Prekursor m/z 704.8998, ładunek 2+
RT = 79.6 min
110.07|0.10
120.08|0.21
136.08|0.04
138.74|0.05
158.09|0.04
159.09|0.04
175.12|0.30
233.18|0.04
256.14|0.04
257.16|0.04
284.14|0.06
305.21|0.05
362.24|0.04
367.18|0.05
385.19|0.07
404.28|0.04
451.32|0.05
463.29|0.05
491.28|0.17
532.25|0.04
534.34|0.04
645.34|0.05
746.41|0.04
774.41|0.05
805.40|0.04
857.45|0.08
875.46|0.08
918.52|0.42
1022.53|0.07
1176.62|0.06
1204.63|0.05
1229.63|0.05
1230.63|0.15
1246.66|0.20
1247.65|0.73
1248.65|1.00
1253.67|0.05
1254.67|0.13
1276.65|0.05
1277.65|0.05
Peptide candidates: {"(tmtpro)-GEPWTFLVR": "99%"}
Matched intensity: 39%; Cleavages seen: 6 of 8; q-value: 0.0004; From protein: Tyrosine-protein phosphatase non-receptor type 6 (PTPN6, P29350); Taxon: Homo sapiens; Neutral mass: 1407.785 Da
Annotated peaks: imm(F) = 120.08 | y1-NH3 = 158.09 | imm(W) = 159.09 | y1 = 175.12 | y2-NH3 = 257.16 | intact tag = 305.21 | b1 = 362.24 | int(PWT-H2O) = 367.18 | int(PWT) = 385.19 | a2 = 463.29 | b2 = 491.28 | int(PWTF) = 532.25 | y4 = 534.34 | int(PWTFL) = 645.34 | a4 = 746.41 | b4 = 774.41 | b5-H2O = 857.45 | b5 = 875.46 | y7 = 918.52 | b6 = 1022.53

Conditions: The sample was prepared from Homo sapiens. The study extends TMTpro isobaric tagging to a 35-plex set by adding deuterium-containing reporter variants, normalising non-deuterated and deuterated channels as separate sub-plexes joined by a bridge channel. The approach was applied to compare protein expression between human cell lines and to a cysteine chemoproteomics experiment for compounds binding Pin1 cysteine-113. Sample details: material: cells. Digestion was done with trypsin. Fragmented using HCD.